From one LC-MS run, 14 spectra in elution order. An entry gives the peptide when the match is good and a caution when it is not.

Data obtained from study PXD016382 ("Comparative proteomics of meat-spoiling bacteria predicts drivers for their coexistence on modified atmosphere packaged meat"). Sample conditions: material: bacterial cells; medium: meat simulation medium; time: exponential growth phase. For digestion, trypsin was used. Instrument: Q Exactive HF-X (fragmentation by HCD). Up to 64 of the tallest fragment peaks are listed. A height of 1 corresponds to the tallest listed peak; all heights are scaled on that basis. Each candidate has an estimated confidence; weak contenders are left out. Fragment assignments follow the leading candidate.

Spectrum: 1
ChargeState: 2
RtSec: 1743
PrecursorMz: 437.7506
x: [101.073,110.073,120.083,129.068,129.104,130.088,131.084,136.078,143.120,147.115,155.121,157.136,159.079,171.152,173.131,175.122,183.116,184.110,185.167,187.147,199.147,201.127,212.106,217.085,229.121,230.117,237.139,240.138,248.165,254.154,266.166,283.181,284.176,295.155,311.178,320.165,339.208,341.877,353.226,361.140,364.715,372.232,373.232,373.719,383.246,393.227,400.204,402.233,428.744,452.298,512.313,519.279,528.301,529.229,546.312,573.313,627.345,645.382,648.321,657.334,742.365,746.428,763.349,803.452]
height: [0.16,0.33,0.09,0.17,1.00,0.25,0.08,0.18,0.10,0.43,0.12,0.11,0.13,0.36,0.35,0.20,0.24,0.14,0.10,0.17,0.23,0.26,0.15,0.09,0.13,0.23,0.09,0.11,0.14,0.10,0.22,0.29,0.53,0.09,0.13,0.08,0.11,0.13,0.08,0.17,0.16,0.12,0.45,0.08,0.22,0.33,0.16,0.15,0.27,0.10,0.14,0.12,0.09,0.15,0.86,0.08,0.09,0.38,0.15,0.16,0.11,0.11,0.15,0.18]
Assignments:
m/z 147.115: y1 +K
m/z 284.176: y2 +H
m/z 383.246: y3 +V
m/z 546.312: y4 +Y
m/z 645.382: y5 +V
m/z 746.428: y6 +T
m/z 373.719: y6 2+
m/z 803.452: y7 +G
m/z 402.233: y7 2+
m/z 129.068: b2 +AG
m/z 230.117: b3 +T
m/z 129.104: y1-H2O
m/z 130.088: y1-NH3
m/z 266.166: y2-H2O
m/z 528.301: y4-H2O
m/z 364.715: y6-H2O 2+
m/z 393.227: y7-H2O 2+
m/z 212.106: b3-H2O
m/z 311.178: b4-H2O
m/z 573.313: b6-H2O
m/z 101.073: a2
m/z 428.744: parent-H2O 2+
m/z 131.084: int. GT-CO
m/z 159.079: int. GT
m/z 173.131: int. TV-CO
m/z 183.116: int. TV-H2O
m/z 201.127: int. TV
m/z 237.139: int. VH
m/z 400.204: int. YVH
m/z 110.073: immonium H
m/z 136.078: immonium Y
Proposed peptide: AGTVYVHK
How sure: near certain
Chemical formula: C40H63N11O11
Calculated monoisotopic mass: 873.4709 Da
Intensity explained: 62%
Bonds covered: 7 of 7

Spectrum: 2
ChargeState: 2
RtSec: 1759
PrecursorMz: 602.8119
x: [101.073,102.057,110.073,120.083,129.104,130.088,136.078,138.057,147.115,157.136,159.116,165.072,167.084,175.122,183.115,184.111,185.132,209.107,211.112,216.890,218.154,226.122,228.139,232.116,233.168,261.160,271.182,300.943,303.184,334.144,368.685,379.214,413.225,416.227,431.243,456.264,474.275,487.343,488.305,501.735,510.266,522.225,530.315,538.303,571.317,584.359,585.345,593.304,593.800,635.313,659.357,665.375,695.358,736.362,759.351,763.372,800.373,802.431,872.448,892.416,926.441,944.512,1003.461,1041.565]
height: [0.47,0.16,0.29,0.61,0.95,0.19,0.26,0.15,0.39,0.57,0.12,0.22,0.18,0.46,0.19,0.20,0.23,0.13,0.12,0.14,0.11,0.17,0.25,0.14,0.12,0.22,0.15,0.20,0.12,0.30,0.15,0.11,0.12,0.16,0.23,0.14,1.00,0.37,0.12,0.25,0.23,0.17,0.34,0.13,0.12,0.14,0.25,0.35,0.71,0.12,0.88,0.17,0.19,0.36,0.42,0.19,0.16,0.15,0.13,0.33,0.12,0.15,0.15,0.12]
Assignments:
m/z 147.115: y1 +K
m/z 261.160: y2 +N
m/z 802.431: y6
m/z 944.512: y8 +AA
m/z 130.088: y1-NH3
m/z 101.073: a1
m/z 232.116: a2
m/z 593.304: parent-H2O 2+
m/z 110.073: immonium H
m/z 136.078: immonium Y
Proposed peptide: QMAAHLQYNK as its M+1 isotope
How sure: long shot

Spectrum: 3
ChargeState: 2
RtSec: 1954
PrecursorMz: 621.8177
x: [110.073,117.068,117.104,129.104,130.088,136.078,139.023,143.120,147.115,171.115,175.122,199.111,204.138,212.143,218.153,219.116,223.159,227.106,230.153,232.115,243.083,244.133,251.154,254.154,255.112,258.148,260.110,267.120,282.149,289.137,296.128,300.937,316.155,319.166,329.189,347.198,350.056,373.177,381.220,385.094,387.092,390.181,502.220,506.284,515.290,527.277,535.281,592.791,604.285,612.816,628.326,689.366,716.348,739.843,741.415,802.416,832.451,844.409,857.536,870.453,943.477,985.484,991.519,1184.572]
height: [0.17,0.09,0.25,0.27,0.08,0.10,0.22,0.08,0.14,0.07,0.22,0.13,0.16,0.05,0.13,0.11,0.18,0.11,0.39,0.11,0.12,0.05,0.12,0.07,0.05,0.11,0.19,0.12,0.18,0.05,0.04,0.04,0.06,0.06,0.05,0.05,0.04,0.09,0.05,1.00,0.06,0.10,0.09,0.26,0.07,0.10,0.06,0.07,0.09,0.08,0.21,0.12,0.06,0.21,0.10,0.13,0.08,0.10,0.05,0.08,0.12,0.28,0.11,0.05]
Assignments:
m/z 175.122: y1 +R
m/z 527.277: y5
m/z 628.326: y6 +T
m/z 741.415: y7 +I
m/z 870.453: y8 +E
m/z 985.484: y9 +D
m/z 258.148: b2 +(+57.02)-SL
m/z 373.177: b3 +D
m/z 502.220: b4 +E
m/z 117.068: a1
m/z 230.153: a2
m/z 612.816: parent-H2O 2+
m/z 110.073: immonium H
Proposed peptide: (+57.02)-SLDEITGTGHR
How sure: likely

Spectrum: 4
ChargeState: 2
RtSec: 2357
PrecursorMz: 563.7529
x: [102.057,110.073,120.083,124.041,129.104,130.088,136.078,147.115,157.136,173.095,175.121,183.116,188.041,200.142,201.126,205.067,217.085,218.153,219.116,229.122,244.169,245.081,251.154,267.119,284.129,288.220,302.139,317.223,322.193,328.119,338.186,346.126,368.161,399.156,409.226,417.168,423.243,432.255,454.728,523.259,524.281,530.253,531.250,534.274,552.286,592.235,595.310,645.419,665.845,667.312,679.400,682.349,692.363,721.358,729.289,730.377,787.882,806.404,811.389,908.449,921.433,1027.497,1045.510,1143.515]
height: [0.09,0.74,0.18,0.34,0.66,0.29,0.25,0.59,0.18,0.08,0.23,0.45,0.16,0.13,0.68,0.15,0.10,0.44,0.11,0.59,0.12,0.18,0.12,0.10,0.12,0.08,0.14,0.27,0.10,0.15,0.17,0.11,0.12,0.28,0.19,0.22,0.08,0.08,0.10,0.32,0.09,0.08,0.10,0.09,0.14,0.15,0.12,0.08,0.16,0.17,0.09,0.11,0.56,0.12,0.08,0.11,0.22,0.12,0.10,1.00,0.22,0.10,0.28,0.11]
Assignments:
m/z 175.121: y1 +R
m/z 338.186: y2 +Y
m/z 409.226: y3 +A
m/z 595.310: y4 +W
m/z 692.363: y5 +P
m/z 806.404: y6 +N
m/z 921.433: y7 +D
m/z 205.067: b2 +GM(+15.99)
m/z 531.250: parent-CH4SO 2+
m/z 136.078: immonium Y
Proposed peptide: GM(+15.99)DNPWAYR as its M+1 isotope
How sure: very likely
Chemical formula: C49H68N14O15S
Calculated monoisotopic mass: 1124.4709 Da
Intensity explained: 15%
Bonds covered: 7 of 8

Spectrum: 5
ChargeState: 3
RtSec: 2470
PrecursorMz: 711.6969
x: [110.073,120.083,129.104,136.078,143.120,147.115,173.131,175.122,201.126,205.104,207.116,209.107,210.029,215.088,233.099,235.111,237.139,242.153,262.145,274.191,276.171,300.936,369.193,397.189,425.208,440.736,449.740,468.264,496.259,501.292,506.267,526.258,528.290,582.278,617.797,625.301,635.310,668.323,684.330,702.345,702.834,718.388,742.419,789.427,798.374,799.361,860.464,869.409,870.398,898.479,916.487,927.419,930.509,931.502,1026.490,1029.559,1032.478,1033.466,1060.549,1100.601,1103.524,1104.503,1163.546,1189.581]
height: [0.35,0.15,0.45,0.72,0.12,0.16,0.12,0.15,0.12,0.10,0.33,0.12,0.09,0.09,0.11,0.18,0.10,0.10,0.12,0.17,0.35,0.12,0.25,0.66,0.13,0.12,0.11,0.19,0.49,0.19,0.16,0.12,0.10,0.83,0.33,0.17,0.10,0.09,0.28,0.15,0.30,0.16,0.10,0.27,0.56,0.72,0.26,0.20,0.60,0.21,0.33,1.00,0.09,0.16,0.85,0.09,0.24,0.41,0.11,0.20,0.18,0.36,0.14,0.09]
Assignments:
m/z 147.115: y1 +K
m/z 262.145: y2 +D
m/z 425.208: y3 +Y
m/z 526.258: y4 +T
m/z 684.330: y6 +GT
m/z 799.361: y7 +N(+0.98)
m/z 870.398: y8 +A
m/z 1033.466: y9 +Y
m/z 1104.503: y10 +A
m/z 528.290: b5
m/z 742.419: b7 +TL
m/z 916.487: b9 +SS
m/z 1100.601: b11 +IA
m/z 129.104: y1-H2O
m/z 898.479: b9-H2O
m/z 449.740: b9-H2O 2+
m/z 136.078: immonium Y
Proposed peptide: VKQGDTLSSIAYAN(+0.98)GTTYDK
How sure: very likely
Chemical formula: C92H145N23O35
Calculated monoisotopic mass: 2132.0273 Da
Intensity explained: 31%
Bonds covered: 12 of 19

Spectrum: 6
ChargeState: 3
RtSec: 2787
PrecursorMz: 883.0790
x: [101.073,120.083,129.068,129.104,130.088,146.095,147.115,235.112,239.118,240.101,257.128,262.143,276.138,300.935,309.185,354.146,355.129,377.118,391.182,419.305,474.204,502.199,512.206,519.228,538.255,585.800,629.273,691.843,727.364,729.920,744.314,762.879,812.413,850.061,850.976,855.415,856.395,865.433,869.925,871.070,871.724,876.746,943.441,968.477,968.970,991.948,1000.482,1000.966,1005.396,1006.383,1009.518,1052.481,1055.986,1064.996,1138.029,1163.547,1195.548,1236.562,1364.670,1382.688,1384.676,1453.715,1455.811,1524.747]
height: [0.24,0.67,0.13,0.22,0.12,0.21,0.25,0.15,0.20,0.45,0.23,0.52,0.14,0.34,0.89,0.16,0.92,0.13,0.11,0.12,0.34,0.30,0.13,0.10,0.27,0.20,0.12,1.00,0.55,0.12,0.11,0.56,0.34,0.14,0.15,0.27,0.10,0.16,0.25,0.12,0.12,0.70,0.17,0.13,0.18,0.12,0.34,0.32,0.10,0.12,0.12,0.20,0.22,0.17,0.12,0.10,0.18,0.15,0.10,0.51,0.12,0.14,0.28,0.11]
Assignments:
m/z 147.115: y1 +K
m/z 262.143: y2 +D
m/z 391.182: y3 +E
m/z 538.255: y4 +F
m/z 585.800: y9 2+
m/z 1382.688: y11 +PD
m/z 691.843: y11 2+
m/z 1453.715: y12 +A
m/z 727.364: y12 2+
m/z 1524.747: y13 +A
m/z 762.879: y13 2+
m/z 812.413: y14 2+ +V
m/z 869.925: y15 2+ +D
m/z 943.441: y16 2+ +M(+15.99)
m/z 1000.482: y17 2+ +N
m/z 1138.029: y19 2+ +FQ
m/z 1195.548: y20 2+ +D
m/z 257.128: b2 +QQ
m/z 519.228: b4 +DF
m/z 129.104: y1-H2O
m/z 130.088: y1-NH3
m/z 1364.670: y11-H2O
m/z 991.948: y17-NH3 2+
m/z 1055.986: y18-NH3 2+
m/z 1163.547: y20-CH4SO 2+
m/z 239.118: b2-H2O
m/z 240.101: b2-NH3
m/z 354.146: b3-H2O
m/z 355.129: b3-NH3
m/z 502.199: b4-NH3
m/z 629.273: b5-H2O
m/z 744.314: b6-NH3
m/z 1005.396: b8-H2O
m/z 1006.383: b8-NH3
m/z 101.073: a1
m/z 876.746: parent-H2O 3+
m/z 276.138: int. FQ
m/z 377.118: int. NM(+15.99)D
m/z 120.083: immonium F
Proposed peptide: QQDFQNM(+15.99)DVAAPDYDRVVFEDK as its M+1 isotope
How sure: near certain
Chemical formula: C114H168N30O41S
Calculated monoisotopic mass: 2645.1704 Da
Intensity explained: 68%
Bonds covered: 15 of 21

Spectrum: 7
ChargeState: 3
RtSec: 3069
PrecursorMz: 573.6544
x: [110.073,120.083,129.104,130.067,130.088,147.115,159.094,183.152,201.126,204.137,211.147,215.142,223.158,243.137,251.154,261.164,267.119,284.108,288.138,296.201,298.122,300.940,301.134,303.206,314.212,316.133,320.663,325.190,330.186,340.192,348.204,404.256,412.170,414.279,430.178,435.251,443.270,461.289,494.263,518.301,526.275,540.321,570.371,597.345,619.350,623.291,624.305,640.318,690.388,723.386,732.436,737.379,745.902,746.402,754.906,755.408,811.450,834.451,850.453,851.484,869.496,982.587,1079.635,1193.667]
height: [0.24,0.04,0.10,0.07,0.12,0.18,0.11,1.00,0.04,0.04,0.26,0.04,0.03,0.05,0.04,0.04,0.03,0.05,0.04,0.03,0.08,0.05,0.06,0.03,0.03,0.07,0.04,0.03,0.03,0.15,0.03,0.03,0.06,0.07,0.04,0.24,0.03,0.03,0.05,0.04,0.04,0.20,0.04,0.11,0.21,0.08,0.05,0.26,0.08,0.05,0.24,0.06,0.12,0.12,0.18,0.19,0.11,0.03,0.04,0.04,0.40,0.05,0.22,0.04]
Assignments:
m/z 147.115: y1 +K
m/z 303.206: y3 +GV
m/z 404.256: y4 +T
m/z 518.301: y5 +N
m/z 619.350: y6 +T
m/z 732.436: y7 +L
m/z 869.496: y8 +H
m/z 435.251: y8 2+
m/z 982.587: y9 +I
m/z 1079.635: y10 +P
m/z 540.321: y10 2+
m/z 597.345: y11 2+ +N
m/z 690.388: y12 2+ +W
m/z 754.906: y13 2+ +E
m/z 811.450: y14 2+ +I
m/z 211.147: b2 +PI
m/z 340.192: b3 +E
m/z 526.275: b4 +W
m/z 640.318: b5 +N
m/z 737.379: b6 +P
m/z 850.453: b7 +I
m/z 494.263: b8 2+ +H
m/z 129.104: y1-H2O
m/z 130.088: y1-NH3
m/z 851.484: y8-H2O
m/z 745.902: y13-H2O 2+
m/z 623.291: b5-NH3
m/z 183.152: a2
m/z 215.142: int. LT
m/z 223.158: int. IH-CO
m/z 243.137: int. IE
m/z 251.154: int. IH
m/z 288.138: int. EW-CO
m/z 298.122: int. EW-H2O
m/z 301.134: int. WN
m/z 316.133: int. EW
m/z 325.190: int. NPI
m/z 412.170: int. EWN-H2O
m/z 430.178: int. EWN
m/z 110.073: immonium H
m/z 159.094: immonium W
m/z 746.402: y13-H2O 2+ M+1
m/z 755.408: y13 2+ M+1
Proposed peptide: PIEWNPIHLTNTGVK
How sure: near certain
Chemical formula: C79H123N21O22
Calculated monoisotopic mass: 1717.9152 Da
Intensity explained: 87%
Bonds covered: 13 of 14

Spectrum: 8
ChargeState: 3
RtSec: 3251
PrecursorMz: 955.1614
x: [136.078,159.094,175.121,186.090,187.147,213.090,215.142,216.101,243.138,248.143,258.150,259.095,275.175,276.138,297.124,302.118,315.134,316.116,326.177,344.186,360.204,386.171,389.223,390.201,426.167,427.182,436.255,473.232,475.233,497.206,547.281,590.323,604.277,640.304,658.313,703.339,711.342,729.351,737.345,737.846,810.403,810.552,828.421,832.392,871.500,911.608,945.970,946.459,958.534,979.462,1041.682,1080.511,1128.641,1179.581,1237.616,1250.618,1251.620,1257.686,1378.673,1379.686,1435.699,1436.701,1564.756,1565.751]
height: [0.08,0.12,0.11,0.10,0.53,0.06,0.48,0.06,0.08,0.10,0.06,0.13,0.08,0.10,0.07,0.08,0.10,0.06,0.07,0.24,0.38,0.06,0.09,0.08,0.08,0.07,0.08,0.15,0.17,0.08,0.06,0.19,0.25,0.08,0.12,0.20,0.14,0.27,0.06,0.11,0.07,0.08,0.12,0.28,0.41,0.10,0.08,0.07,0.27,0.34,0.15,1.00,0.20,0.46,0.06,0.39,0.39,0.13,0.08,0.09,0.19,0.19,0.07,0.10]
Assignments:
m/z 275.175: y2 +QK
m/z 390.201: y3 +D
m/z 590.323: y5 +SI
m/z 871.500: y8 +PAI
m/z 436.255: y8 2+
m/z 958.534: y9 +S
m/z 1128.641: y11 +GL
m/z 1257.686: y12 +E
m/z 276.138: b2 +QF
m/z 389.223: b3 +L
m/z 258.150: y2-NH3
m/z 703.339: b6-H2O
m/z 946.459: b8-H2O
m/z 737.345: b13-H2O 2+
m/z 737.846: b13-NH3 2+
m/z 248.143: a2
Proposed peptide: QFLGQM(+15.99)DKPDVDTIEGLSPAISIDQK as its M+2 isotope
How sure: very likely
Chemical formula: C124H201N31O44S
Calculated monoisotopic mass: 2860.4164 Da
Intensity explained: 21%
Bonds covered: 9 of 25

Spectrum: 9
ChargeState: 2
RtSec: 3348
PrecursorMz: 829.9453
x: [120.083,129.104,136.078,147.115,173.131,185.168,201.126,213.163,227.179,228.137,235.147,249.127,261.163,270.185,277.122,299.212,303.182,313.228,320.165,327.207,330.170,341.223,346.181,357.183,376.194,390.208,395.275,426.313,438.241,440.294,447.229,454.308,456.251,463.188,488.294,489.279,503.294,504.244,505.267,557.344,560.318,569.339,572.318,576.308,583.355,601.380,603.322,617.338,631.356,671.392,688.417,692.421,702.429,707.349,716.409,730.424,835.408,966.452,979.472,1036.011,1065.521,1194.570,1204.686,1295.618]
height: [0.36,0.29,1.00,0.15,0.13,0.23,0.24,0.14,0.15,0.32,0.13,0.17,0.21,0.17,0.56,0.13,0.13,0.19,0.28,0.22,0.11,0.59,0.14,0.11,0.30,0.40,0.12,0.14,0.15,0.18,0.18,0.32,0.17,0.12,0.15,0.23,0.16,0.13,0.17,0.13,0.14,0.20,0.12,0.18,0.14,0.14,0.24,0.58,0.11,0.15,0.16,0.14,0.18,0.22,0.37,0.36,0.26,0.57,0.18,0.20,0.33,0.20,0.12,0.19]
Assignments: no ion series assigned
Proposed peptide: not identified

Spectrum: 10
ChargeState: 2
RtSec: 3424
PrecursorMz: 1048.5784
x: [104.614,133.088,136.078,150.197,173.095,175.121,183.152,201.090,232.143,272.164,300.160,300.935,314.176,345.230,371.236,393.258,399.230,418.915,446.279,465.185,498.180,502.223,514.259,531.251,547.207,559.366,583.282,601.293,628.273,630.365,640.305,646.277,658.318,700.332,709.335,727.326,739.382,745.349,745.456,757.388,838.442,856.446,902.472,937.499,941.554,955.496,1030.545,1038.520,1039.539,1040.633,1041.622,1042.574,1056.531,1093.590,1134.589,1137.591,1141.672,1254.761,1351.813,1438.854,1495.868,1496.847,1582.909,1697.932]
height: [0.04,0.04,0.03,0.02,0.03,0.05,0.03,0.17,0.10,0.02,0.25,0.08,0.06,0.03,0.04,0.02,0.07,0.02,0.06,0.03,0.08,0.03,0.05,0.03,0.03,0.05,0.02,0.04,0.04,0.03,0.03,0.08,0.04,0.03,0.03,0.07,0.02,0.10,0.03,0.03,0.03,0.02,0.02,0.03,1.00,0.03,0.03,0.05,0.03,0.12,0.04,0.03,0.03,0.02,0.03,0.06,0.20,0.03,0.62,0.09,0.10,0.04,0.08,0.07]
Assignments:
m/z 175.121: y1 +R
m/z 232.143: y2 +G
m/z 345.230: y3 +L
m/z 446.279: y4 +T
m/z 559.366: y5 +I
m/z 941.554: y9
m/z 1040.633: y10 +V
m/z 1141.672: y11 +T
m/z 1254.761: y12 +I
m/z 1351.813: y13 +P
m/z 1438.854: y14 +S
m/z 1495.868: y15 +G
m/z 1582.909: y16 +S
m/z 1697.932: y17 +D
m/z 201.090: b2 +AE
m/z 300.160: b3 +V
m/z 399.230: b4 +V
m/z 514.259: b5 +D
m/z 601.293: b6 +S
m/z 658.318: b7 +G
m/z 745.349: b8 +S
m/z 955.496: b10 +PI
m/z 1056.531: b11 +T
m/z 583.282: b6-H2O
m/z 640.305: b7-H2O
m/z 1038.520: b11-H2O
m/z 1137.591: b12-H2O
m/z 173.095: a2
m/z 272.164: a3
m/z 371.236: a4
m/z 314.176: int. VVD
Proposed peptide: AEVVDSGSPITVPVGEITLGR
How sure: near certain
Chemical formula: C91H154N24O32
Calculated monoisotopic mass: 2095.1161 Da
Intensity explained: 76%
Bonds covered: 16 of 20

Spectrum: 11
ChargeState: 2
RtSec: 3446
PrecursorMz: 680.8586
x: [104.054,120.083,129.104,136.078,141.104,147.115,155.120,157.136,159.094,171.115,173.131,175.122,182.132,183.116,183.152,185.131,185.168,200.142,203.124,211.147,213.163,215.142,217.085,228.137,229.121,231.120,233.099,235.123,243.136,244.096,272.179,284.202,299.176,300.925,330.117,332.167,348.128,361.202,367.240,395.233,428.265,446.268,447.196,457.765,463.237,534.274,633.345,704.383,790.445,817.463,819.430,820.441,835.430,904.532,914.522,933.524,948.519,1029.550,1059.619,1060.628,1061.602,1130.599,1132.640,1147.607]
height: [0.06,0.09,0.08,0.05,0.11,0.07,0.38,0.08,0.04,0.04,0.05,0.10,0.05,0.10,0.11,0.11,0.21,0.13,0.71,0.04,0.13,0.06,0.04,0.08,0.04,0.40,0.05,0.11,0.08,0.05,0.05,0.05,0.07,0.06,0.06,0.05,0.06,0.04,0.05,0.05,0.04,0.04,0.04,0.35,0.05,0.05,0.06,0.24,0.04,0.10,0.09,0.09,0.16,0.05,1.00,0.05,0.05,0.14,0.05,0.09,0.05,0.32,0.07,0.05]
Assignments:
m/z 175.122: y1 +R
m/z 633.345: y5
m/z 704.383: y6 +A
m/z 817.463: y7 +I
m/z 914.522: y8 +P
m/z 457.765: y8 2+
m/z 1029.550: y9 +D
m/z 1130.599: y10 +T
m/z 231.120: b2 +VM
m/z 332.167: b3 +T
m/z 447.196: b4 +D
m/z 203.124: a2
m/z 157.136: int. IA-CO
m/z 183.152: int. PI-CO
m/z 185.131: int. IA
m/z 211.147: int. PI
m/z 215.142: int. LT
m/z 217.085: int. TD
m/z 233.099: int. MT
m/z 330.117: int. MTD-H2O
m/z 348.128: int. MTD
m/z 104.054: immonium M
m/z 120.083: immonium F
Proposed peptide: VMTDPIAD(-18.01)FLTR
How sure: toss-up
Not ruled out: VMTDPIADFLT(-18.01)R (toss-up)

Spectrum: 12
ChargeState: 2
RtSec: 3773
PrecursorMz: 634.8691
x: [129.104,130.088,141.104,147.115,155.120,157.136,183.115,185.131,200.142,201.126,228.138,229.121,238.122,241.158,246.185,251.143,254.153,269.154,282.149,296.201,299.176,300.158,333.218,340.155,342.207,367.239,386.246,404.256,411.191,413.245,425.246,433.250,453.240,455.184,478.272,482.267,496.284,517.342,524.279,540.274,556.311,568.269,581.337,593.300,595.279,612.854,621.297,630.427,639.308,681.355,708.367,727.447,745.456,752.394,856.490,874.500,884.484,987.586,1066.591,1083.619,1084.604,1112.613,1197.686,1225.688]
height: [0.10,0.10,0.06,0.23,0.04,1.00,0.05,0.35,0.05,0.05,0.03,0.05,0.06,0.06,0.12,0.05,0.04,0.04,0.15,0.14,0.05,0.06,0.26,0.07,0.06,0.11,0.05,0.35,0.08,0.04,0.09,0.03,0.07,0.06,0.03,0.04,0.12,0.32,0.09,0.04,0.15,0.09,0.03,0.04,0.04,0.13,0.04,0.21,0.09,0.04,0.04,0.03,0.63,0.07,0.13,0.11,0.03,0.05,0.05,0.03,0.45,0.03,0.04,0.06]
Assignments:
m/z 147.115: y1 +K
m/z 246.185: y2 +V
m/z 333.218: y3 +S
m/z 404.256: y4 +A
m/z 517.342: y5 +I
m/z 630.427: y6 +I
m/z 745.456: y7 +D
m/z 874.500: y8 +E
m/z 987.586: y9 +I
m/z 1084.604: y10 +N(-17.03)
m/z 1197.686: y11 +L
m/z 185.131: b2 +AL
m/z 282.149: b3 +N(-17.03)
m/z 524.279: b5 +IE
m/z 639.308: b6 +D
m/z 752.394: b7 +I
m/z 129.104: y1-H2O
m/z 130.088: y1-NH3
m/z 386.246: y4-H2O
m/z 727.447: y7-H2O
m/z 856.490: y8-H2O
m/z 1066.591: y10-H2O
m/z 621.297: b6-H2O
m/z 157.136: a2
m/z 254.153: a3
m/z 496.284: a5
m/z 201.126: int. DI-CO
m/z 229.121: int. DI
m/z 340.155: int. N(-17.03)IE
m/z 342.207: int. DII
m/z 413.245: int. DIIA
m/z 453.240: int. LN(-17.03)IE
m/z 455.184: int. N(-17.03)IED
Proposed peptide: ALN(-17.03)IEDIIASVK
How sure: likely

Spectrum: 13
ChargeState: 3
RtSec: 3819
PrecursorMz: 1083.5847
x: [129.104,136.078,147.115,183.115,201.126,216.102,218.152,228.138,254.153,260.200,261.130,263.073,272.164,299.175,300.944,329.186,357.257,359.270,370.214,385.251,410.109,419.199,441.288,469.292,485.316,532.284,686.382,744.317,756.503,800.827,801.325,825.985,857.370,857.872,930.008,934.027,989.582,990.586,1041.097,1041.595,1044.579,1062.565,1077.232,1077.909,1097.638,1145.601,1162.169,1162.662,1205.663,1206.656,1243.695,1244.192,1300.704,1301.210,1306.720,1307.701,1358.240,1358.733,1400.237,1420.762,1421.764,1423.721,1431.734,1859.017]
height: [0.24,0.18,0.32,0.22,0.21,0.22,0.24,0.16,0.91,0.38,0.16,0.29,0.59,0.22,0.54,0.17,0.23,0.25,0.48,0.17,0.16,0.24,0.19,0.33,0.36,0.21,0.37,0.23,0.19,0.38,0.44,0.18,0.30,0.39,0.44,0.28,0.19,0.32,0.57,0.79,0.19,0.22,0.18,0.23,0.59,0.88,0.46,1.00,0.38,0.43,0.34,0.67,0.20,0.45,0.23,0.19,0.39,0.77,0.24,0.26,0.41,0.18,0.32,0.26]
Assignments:
m/z 147.115: y1 +K
m/z 218.152: y2 +A
m/z 686.382: y6
m/z 825.985: y15 2+
m/z 934.027: y17 2+ +TD
m/z 1041.097: y19 2+ +TL
m/z 1097.638: y20 2+ +L
m/z 1162.169: y21 2+ +E
m/z 1243.695: y22 2+ +Y
m/z 1300.704: y23 2+ +N
m/z 1358.240: y24 2+ +D
m/z 1431.734: y25 2+ +M(+15.99)
m/z 201.126: b2 +LS
m/z 272.164: b3 +A
m/z 385.251: b4 +L
m/z 532.284: b5 +M(+15.99)
m/z 129.104: y1-H2O
m/z 329.186: y3-H2O
m/z 183.115: b2-H2O
m/z 254.153: b3-H2O
m/z 357.257: a4
m/z 1077.232: parent-NH3 3+
m/z 419.199: int. SALM(+15.99)
m/z 136.078: immonium Y
m/z 1041.595: y19 2+ M+1
m/z 1162.662: y21 2+ M+1
m/z 1244.192: y22 2+ M+1
m/z 1301.210: y23 2+ M+1
m/z 1358.733: y24 2+ M+1
Proposed peptide: LSALM(+15.99)DNYELTLTDALERPALTLPIEEAK as its M+2 isotope
How sure: very likely
Chemical formula: C143H236N34O49S
Calculated monoisotopic mass: 3245.6741 Da
Intensity explained: 52%
Bonds covered: 14 of 28

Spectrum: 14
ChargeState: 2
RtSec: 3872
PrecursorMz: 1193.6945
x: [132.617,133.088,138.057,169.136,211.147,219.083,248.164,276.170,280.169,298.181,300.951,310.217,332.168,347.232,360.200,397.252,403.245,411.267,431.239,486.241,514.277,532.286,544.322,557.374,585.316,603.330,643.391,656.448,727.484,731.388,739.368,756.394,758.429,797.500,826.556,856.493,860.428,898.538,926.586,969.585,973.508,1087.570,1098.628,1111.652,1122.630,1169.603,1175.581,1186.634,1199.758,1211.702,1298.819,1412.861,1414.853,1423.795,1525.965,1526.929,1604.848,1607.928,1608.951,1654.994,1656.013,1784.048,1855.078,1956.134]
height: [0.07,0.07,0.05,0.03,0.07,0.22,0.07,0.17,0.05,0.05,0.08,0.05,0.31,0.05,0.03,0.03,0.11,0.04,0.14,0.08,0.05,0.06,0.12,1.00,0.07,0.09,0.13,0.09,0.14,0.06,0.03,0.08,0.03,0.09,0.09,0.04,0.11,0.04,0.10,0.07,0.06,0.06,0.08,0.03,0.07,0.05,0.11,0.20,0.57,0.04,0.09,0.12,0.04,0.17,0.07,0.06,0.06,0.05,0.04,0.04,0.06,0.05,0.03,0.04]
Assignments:
m/z 248.164: y2 +TK
m/z 347.232: y3 +V
m/z 557.374: y5 +PL
m/z 656.448: y6 +V
m/z 727.484: y7 +A
m/z 826.556: y8 +V
m/z 1199.758: y11 +PYI
m/z 1298.819: y12 +V
m/z 1412.861: y13 +N
m/z 1525.965: y14 +L
m/z 1654.994: y15 +E
m/z 219.083: b2 +AM(+15.99)
m/z 332.168: b3 +L
m/z 431.239: b4 +V
m/z 532.286: b5 +T
m/z 603.330: b6 +A
m/z 731.388: b7 +Q
m/z 860.428: b8 +E
m/z 973.508: b9 +L
m/z 1087.570: b10 +N
m/z 1186.634: b11 +V
m/z 514.277: b5-H2O
m/z 585.316: b6-H2O
m/z 1122.630: b11-CH4SO
m/z 1169.603: b11-NH3
m/z 403.245: a4
m/z 211.147: int. PL
m/z 310.217: int. VPL
m/z 360.200: int. M(+15.99)LV
m/z 411.267: int. PLVT
m/z 544.322: int. PYIVA
m/z 643.391: int. PYIVAV
Proposed peptide: AM(+15.99)LVTAQELNVPYIVAVPLVTK as its M+1 isotope
How sure: near certain
Chemical formula: C110H185N25O31S
Calculated monoisotopic mass: 2384.3389 Da
Intensity explained: 69%
Bonds covered: 16 of 21